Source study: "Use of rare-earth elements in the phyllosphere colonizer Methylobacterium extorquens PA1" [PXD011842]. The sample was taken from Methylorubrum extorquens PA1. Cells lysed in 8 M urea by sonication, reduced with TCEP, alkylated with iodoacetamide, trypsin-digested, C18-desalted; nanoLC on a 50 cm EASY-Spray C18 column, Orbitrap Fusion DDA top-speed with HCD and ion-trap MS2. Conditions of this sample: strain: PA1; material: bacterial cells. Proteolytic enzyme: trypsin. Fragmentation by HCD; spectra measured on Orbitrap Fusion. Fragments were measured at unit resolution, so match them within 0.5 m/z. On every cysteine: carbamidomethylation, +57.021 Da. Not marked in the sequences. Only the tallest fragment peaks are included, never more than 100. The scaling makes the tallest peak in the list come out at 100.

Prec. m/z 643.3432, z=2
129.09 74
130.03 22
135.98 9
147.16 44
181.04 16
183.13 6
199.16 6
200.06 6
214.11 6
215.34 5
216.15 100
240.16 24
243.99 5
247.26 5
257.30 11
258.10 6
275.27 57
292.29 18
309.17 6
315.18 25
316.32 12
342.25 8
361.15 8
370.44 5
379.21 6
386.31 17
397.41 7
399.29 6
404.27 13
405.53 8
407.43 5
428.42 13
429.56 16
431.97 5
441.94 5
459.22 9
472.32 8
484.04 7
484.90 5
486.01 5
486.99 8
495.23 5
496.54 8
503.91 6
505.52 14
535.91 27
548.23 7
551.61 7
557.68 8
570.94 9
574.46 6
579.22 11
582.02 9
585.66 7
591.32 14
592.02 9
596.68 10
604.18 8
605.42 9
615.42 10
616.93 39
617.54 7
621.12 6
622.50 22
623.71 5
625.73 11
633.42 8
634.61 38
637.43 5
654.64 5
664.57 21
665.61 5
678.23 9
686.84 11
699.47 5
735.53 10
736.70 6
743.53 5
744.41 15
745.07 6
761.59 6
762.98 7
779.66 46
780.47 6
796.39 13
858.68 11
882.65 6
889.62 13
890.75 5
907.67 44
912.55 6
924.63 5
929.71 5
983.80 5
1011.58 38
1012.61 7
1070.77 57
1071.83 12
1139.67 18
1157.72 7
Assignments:
| m/z | ion |
|---|---|
| 129.09 | y1-H2O |
| 135.98 | Y immonium |
| 147.16 | y1 |
| 199.16 | b2-NH3 |
| 216.15 | b2 |
| 257.30 | y2-H2O |
| 275.27 | y2 |
| 361.15 | b3-H2O |
| 379.21 | b3 |
| 386.31 | y3-H2O |
| 404.27 | y3 |
| 535.91 | y8++ |
| 551.61 | y4 |
| 605.42 | b5-NH3 |
| 622.50 | b5 |
| 634.61 | precursor-H2O++ |
| 664.57 | y5 |
| 665.61 | y5 isotope |
| 735.53 | b6 |
| 736.70 | b6 isotope |
| 761.59 | y6-H2O |
| 779.66 | y6 |
| 780.47 | y6 isotope |
| 882.65 | b7 |
| 889.62 | y7-H2O |
| 907.67 | y7 |
| 1011.58 | b8 |
| 1012.61 | b8 isotope |
| 1070.77 | y8 |
| 1071.83 | y8 isotope |
| 1139.67 | b9 |
Likeliest peptide: SQYKDIFEKK
Est. probability: 99%
Also possible: -
PTMs: none | Elemental formula: C59H92N14O18 | Error: +0.3 ppm | Intensity explained: 54% | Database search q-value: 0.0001 | Measured neutral mass: 1284.672 Da | Residues the ladder does not order: S1-Q2